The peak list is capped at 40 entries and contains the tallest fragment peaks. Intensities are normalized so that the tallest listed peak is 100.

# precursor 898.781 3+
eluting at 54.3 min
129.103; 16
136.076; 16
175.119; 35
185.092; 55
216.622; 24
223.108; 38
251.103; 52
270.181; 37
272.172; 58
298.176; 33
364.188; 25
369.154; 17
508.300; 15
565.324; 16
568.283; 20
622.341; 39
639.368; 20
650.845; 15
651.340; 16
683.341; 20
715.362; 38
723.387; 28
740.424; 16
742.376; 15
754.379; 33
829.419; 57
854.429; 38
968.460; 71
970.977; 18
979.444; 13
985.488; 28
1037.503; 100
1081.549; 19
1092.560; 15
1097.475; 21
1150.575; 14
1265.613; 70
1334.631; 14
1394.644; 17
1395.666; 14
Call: [+42.0106]-AAIGDGRAPADLDETTLNMTGGPRPR (prob. 99%)
Mods: acetylation on the N-terminus; Molecular formula: C111H184N36O40S; Monoisotopic mass: 2693.3191 Da; Matched intensity: 74%; Neutral mass: 2693.321 Da; Residues the ladder does not order: A1-A2, G4-R7, P9-D11, T15-L17, N18-M19, G21-R24
Peak annotations:
* 175.119 = y1
* 185.092 = b2
* 270.181 = a3
* 272.172 = y2
* 298.176 = b3
* 508.300 = y4-NH3
* 565.324 = y5-NH3
* 622.341 = y6-NH3
* 639.368 = y6
* 650.845 = y12++
* 683.341 = b7
* 715.362 = y13++
* 723.387 = y7-NH3
* 740.424 = y7
* 754.379 = b8
* 829.419 = y15++
* 854.429 = y8-NH3
* 968.460 = y9-NH3
* 970.977 = y18++
* 985.488 = y9
* 1037.503 = b11
* 1081.549 = y10-NH3
* 1150.575 = b12
* 1265.613 = b13
* 1394.644 = b14

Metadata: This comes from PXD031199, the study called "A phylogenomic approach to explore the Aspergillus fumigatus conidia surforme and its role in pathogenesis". Recorded for this sample: material: conidial surface peptides (trypsin shaving); medium: potato dextrose agar. Proteolysis was carried out with trypsin. Mass spectrometer used: Q Exactive HF.